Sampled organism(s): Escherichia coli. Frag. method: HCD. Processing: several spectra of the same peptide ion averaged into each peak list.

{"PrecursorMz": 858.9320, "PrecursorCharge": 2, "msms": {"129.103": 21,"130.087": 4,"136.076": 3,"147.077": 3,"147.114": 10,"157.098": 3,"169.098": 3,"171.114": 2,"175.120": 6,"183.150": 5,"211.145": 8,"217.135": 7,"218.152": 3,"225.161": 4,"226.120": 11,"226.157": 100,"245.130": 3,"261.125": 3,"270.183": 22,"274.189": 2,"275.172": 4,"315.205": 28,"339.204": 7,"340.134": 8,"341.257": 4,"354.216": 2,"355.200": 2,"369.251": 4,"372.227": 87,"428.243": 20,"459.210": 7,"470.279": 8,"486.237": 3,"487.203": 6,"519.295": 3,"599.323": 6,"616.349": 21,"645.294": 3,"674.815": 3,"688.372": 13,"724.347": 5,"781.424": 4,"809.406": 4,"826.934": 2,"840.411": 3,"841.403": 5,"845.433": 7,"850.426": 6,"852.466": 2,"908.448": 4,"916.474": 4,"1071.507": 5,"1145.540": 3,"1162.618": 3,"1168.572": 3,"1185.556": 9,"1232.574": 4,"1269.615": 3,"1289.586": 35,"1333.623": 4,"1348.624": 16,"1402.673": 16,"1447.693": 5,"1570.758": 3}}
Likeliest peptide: VGIVYNYANASDLPAK and a sodium ion in place of a proton (+21.982 Da), position not fixed by the fragments
Probability correct: 0.99
Ion assignments: 129.103: a2, 130.087: y1-NH3, 136.076: imm Y, 147.114: y1, 157.098: b2, 218.152: y2, 270.183: b3, 315.205: y3, 341.257: a4, 369.251: b4, 674.815: y12++, 724.347: y13++, 850.426: precursor-NH3++, 908.448: y9, 1071.507: y10, 1185.556: y11, 1289.586: b12, 1348.624: y12, 1402.673: b13, 1447.693: y13, 1570.758: b15